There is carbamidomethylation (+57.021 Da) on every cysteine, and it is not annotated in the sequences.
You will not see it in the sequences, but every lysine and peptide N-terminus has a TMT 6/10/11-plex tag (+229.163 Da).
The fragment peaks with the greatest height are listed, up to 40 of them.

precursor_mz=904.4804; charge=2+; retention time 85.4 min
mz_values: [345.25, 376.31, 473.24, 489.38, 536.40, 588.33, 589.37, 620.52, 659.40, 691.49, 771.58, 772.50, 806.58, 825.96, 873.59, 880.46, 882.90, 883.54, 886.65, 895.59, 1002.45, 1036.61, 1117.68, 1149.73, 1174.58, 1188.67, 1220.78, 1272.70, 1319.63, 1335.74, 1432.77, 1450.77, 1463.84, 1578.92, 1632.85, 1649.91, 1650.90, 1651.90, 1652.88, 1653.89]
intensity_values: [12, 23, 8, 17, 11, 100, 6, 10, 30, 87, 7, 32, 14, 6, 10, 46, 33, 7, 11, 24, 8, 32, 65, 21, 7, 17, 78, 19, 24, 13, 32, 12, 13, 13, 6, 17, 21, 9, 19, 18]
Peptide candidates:
- DQDAIETDAMIK - confident, 99%
Error: +1.3 ppm
Backbone bonds with an ion: 10 of 11
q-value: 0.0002
Peak labels: 376.31 (y1), 489.38 (y2), 620.52 (y3), 691.49 (y4), 806.58 (y5), 1036.61 (y7), 1149.73 (y8), 1220.78 (y9), 1335.74 (y10), 1463.84 (y11), 345.25 (b1), 473.24 (b2), 588.33 (b3), 659.40 (b4), 772.50 (b5), 1002.45 (b7), 1117.68 (b8), 1188.67 (b9), 1319.63 (b10), 1432.77 (b11), 883.54 (b6-H2O), 873.59 (a6), 895.59 (precursor-H2O^2), 589.37 (b3 M+1)

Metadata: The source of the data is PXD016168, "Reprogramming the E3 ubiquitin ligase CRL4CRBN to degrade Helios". Species: Homo sapiens. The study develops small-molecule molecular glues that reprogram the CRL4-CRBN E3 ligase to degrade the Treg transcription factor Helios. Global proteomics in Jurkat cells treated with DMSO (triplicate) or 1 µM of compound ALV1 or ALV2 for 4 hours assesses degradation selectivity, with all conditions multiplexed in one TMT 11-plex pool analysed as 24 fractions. Recorded for this sample: run type: fraction series; strain: Jurkat; material: cells; health: T-cell acute lymphoblastic leukemia cell line; time: 4 hours; tmt channels: vehicle (DMSO) x3, ALV1 1 µM, ALV2 1 µM; fraction: 16. The digesting enzyme was trypsin. Mass spectrometer: Orbitrap Fusion Lumos. Fragmentation method: CID. MS2 resolution: low (0.5 m/z tolerance).